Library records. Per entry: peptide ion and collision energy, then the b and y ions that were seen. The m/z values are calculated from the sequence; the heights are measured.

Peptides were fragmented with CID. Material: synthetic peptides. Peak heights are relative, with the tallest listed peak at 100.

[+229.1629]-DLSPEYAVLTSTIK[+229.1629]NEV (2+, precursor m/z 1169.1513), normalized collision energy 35
mz: 345.197 abundance: 12 annotation: b1
mz: 458.281 abundance: 20 annotation: b2
mz: 545.313 abundance: 50 annotation: b3
mz: 642.366 abundance: 5 annotation: b4
mz: 718.430 abundance: 31 annotation: y4
mz: 771.409 abundance: 31 annotation: b5
mz: 831.514 abundance: 19 annotation: y5
mz: 896.998 abundance: 2 annotation: y14++
mz: 932.561 abundance: 26 annotation: y6
mz: 934.472 abundance: 40 annotation: b6
mz: 940.514 abundance: 1 annotation: y15++
mz: 989.069 abundance: 70 annotation: b14++
mz: 1005.509 abundance: 55 annotation: b7
mz: 1019.593 abundance: 45 annotation: y7
mz: 1046.091 abundance: 39 annotation: b15++
mz: 1104.578 abundance: 65 annotation: b8
mz: 1110.612 abundance: 100 annotation: b16++
mz: 1120.641 abundance: 62 annotation: y8
mz: 1217.661 abundance: 43 annotation: b9
mz: 1233.725 abundance: 59 annotation: y9
mz: 1318.709 abundance: 15 annotation: b10
mz: 1332.794 abundance: 31 annotation: y10
mz: 1403.831 abundance: 26 annotation: y11
mz: 1405.741 abundance: 8 annotation: b11
mz: 1506.789 abundance: 2 annotation: b12
mz: 1566.894 abundance: 25 annotation: y12
mz: 1619.873 abundance: 2 annotation: b13
mz: 1695.937 abundance: 4 annotation: y13
mz: 1792.989 abundance: 54 annotation: y14
mz: 1880.021 abundance: 17 annotation: y15
mz: 1993.105 abundance: 7 annotation: y16

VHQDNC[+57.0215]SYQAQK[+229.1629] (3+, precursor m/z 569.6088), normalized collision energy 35
mz: 237.135 abundance: 3 annotation: b2
mz: 252.671 abundance: 10 annotation: y2++
mz: 288.189 abundance: 9 annotation: y3++
mz: 352.219 abundance: 14 annotation: y4++
mz: 365.193 abundance: 2 annotation: b3
mz: 376.276 abundance: 76 annotation: y1
mz: 377.650 abundance: 14 annotation: b6++
mz: 421.167 abundance: 4 annotation: b7++
mz: 433.750 abundance: 8 annotation: y5++
mz: 477.266 abundance: 13 annotation: y6++
mz: 480.220 abundance: 8 annotation: b4
mz: 502.698 abundance: 26 annotation: b8++
mz: 504.334 abundance: 100 annotation: y2
mz: 557.282 abundance: 25 annotation: y7++
mz: 575.371 abundance: 38 annotation: y3
mz: 594.263 abundance: 19 annotation: b5
mz: 602.246 abundance: 76 annotation: b10++
mz: 614.303 abundance: 4 annotation: y8++
mz: 666.275 abundance: 55 annotation: b11++
mz: 671.817 abundance: 1 annotation: y9++
mz: 703.430 abundance: 21 annotation: y4
mz: 735.846 abundance: 4 annotation: y10++
mz: 754.294 abundance: 7 annotation: b6
mz: 841.326 abundance: 15 annotation: b7
mz: 866.493 abundance: 5 annotation: y5
mz: 1004.389 abundance: 17 annotation: b8
mz: 1132.448 abundance: 9 annotation: b9

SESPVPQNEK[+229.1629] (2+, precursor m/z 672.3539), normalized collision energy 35
mz: 217.082 abundance: 1 annotation: b2
mz: 304.114 abundance: 4 annotation: b3
mz: 376.276 abundance: 6 annotation: y1
mz: 401.167 abundance: 2 annotation: b4
mz: 422.740 abundance: 34 annotation: y5++
mz: 472.274 abundance: 9 annotation: y6++
mz: 500.235 abundance: 43 annotation: b5
mz: 505.318 abundance: 4 annotation: y2
mz: 520.801 abundance: 67 annotation: y7++
mz: 564.317 abundance: 44 annotation: y8++
mz: 597.288 abundance: 2 annotation: b6
mz: 619.361 abundance: 7 annotation: y3
mz: 628.838 abundance: 8 annotation: y9++
mz: 725.346 abundance: 3 annotation: b7
mz: 747.420 abundance: 1 annotation: y4
mz: 839.389 abundance: 2 annotation: b8
mz: 844.473 abundance: 100 annotation: y5
mz: 943.541 abundance: 1 annotation: y6
mz: 968.432 abundance: 3 annotation: b9
mz: 1040.594 abundance: 3 annotation: y7

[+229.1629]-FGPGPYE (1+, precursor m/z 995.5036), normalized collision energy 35
mz: 311.124 abundance: 4 annotation: y2
mz: 377.239 abundance: 39 annotation: b1
mz: 408.177 abundance: 20 annotation: y3
mz: 434.260 abundance: 59 annotation: b2
mz: 465.198 abundance: 10 annotation: y4
mz: 531.313 abundance: 7 annotation: b3
mz: 562.251 abundance: 50 annotation: y5
mz: 588.334 abundance: 52 annotation: b4
mz: 619.272 abundance: 79 annotation: y6
mz: 685.387 abundance: 6 annotation: b5
mz: 848.450 abundance: 100 annotation: b6

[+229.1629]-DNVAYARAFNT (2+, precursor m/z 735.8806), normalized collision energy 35
mz: 345.197 abundance: 21 annotation: b1
mz: 459.240 abundance: 11 annotation: b2
mz: 506.764 abundance: 1 annotation: y9++
mz: 510.277 abundance: 19 annotation: b7++
mz: 545.796 abundance: 5 annotation: b8++
mz: 558.308 abundance: 14 annotation: b3
mz: 563.786 abundance: 12 annotation: y10++
mz: 608.315 abundance: 4 annotation: y5
mz: 619.330 abundance: 20 annotation: b9++
mz: 629.346 abundance: 18 annotation: b4
mz: 676.351 abundance: 100 annotation: b10++
mz: 679.352 abundance: 9 annotation: y6
mz: 792.409 abundance: 16 annotation: b5
mz: 842.416 abundance: 9 annotation: y7
mz: 863.446 abundance: 11 annotation: b6
mz: 913.453 abundance: 20 annotation: y8
mz: 1012.521 abundance: 9 annotation: y9
mz: 1126.564 abundance: 25 annotation: y10
mz: 1237.653 abundance: 1 annotation: b9

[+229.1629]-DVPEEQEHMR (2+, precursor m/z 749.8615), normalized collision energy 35
mz: 345.197 abundance: 72 annotation: b1
mz: 443.218 abundance: 25 annotation: y3
mz: 444.266 abundance: 47 annotation: b2
mz: 528.232 abundance: 3 annotation: y8++
mz: 541.318 abundance: 3 annotation: b3
mz: 572.261 abundance: 4 annotation: y4
mz: 577.767 abundance: 1 annotation: y9++
mz: 597.285 abundance: 25 annotation: b8++
mz: 662.806 abundance: 7 annotation: b9++
mz: 670.361 abundance: 21 annotation: b4
mz: 700.320 abundance: 28 annotation: y5
mz: 799.404 abundance: 21 annotation: b5
mz: 829.362 abundance: 20 annotation: y6
mz: 927.462 abundance: 11 annotation: b6
mz: 958.405 abundance: 4 annotation: y7
mz: 1055.458 abundance: 100 annotation: y8
mz: 1056.505 abundance: 76 annotation: b7
mz: 1154.526 abundance: 33 annotation: y9
mz: 1193.564 abundance: 8 annotation: b8
mz: 1324.604 abundance: 7 annotation: b9

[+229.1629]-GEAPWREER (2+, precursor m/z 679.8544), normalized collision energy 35
mz: 287.192 abundance: 12 annotation: b1
mz: 304.162 abundance: 67 annotation: y2
mz: 388.196 abundance: 24 annotation: y5++
mz: 416.234 abundance: 78 annotation: b2
mz: 433.204 abundance: 18 annotation: y3
mz: 436.722 abundance: 2 annotation: y6++
mz: 463.756 abundance: 14 annotation: b6++
mz: 472.241 abundance: 29 annotation: y7++
mz: 487.271 abundance: 35 annotation: b3
mz: 528.277 abundance: 27 annotation: b7++
mz: 536.762 abundance: 12 annotation: y8++
mz: 584.324 abundance: 8 annotation: b4
mz: 589.305 abundance: 8 annotation: y4
mz: 592.799 abundance: 84 annotation: b8++
mz: 770.403 abundance: 20 annotation: b5
mz: 775.385 abundance: 6 annotation: y5
mz: 872.437 abundance: 14 annotation: y6
mz: 926.505 abundance: 29 annotation: b6
mz: 943.474 abundance: 43 annotation: y7
mz: 1055.547 abundance: 100 annotation: b7
mz: 1072.517 abundance: 2 annotation: y8
mz: 1184.590 abundance: 86 annotation: b8

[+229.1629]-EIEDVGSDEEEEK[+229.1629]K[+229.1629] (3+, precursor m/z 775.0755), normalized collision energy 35
mz: 359.213 abundance: 14 annotation: b1
mz: 367.270 abundance: 16 annotation: y2++
mz: 376.276 abundance: 10 annotation: y1
mz: 431.792 abundance: 15 annotation: y3++
mz: 472.297 abundance: 8 annotation: b2
mz: 496.313 abundance: 11 annotation: y4++
mz: 560.834 abundance: 22 annotation: y5++
mz: 601.339 abundance: 13 annotation: b3
mz: 625.356 abundance: 77 annotation: y6++
mz: 682.869 abundance: 8 annotation: y7++
mz: 716.366 abundance: 70 annotation: b4
mz: 726.385 abundance: 7 annotation: y8++
mz: 733.534 abundance: 7 annotation: y2
mz: 754.896 abundance: 17 annotation: y9++
mz: 804.430 abundance: 100 annotation: y10++
mz: 815.435 abundance: 14 annotation: b5
mz: 861.944 abundance: 12 annotation: y11++
mz: 862.576 abundance: 17 annotation: y3
mz: 872.456 abundance: 6 annotation: b6
mz: 926.465 abundance: 18 annotation: y12++
mz: 959.488 abundance: 3 annotation: b7
mz: 974.475 abundance: 16 annotation: b13++
mz: 983.007 abundance: 34 annotation: y13++
mz: 991.619 abundance: 5 annotation: y4
mz: 1074.515 abundance: 55 annotation: b8
mz: 1120.661 abundance: 3 annotation: y5
mz: 1203.558 abundance: 6 annotation: b9
mz: 1249.704 abundance: 2 annotation: y6
mz: 1332.600 abundance: 5 annotation: b10
mz: 1364.731 abundance: 1 annotation: y7
mz: 1451.763 abundance: 4 annotation: y8
mz: 1461.643 abundance: 3 annotation: b11
mz: 1508.784 abundance: 2 annotation: y9
mz: 1590.686 abundance: 4 annotation: b12

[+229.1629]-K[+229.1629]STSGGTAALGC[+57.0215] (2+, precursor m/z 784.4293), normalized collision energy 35
mz: 236.070 abundance: 1 annotation: y2
mz: 349.154 abundance: 1 annotation: y3
mz: 488.795 abundance: 2 annotation: b6++
mz: 539.319 abundance: 11 annotation: b7++
mz: 574.837 abundance: 33 annotation: b8++
mz: 587.428 abundance: 3 annotation: b1
mz: 592.276 abundance: 1 annotation: y6
mz: 610.356 abundance: 100 annotation: b9++
mz: 666.898 abundance: 65 annotation: b10++
mz: 674.460 abundance: 2 annotation: b2
mz: 695.409 abundance: 40 annotation: b11++
mz: 706.319 abundance: 2 annotation: y8
mz: 862.540 abundance: 1 annotation: b4
mz: 919.561 abundance: 3 annotation: b5
mz: 976.583 abundance: 2 annotation: b6
mz: 1077.630 abundance: 3 annotation: b7
mz: 1148.668 abundance: 6 annotation: b8
mz: 1219.705 abundance: 6 annotation: b9
mz: 1332.789 abundance: 2 annotation: b10
mz: 1389.810 abundance: 2 annotation: b11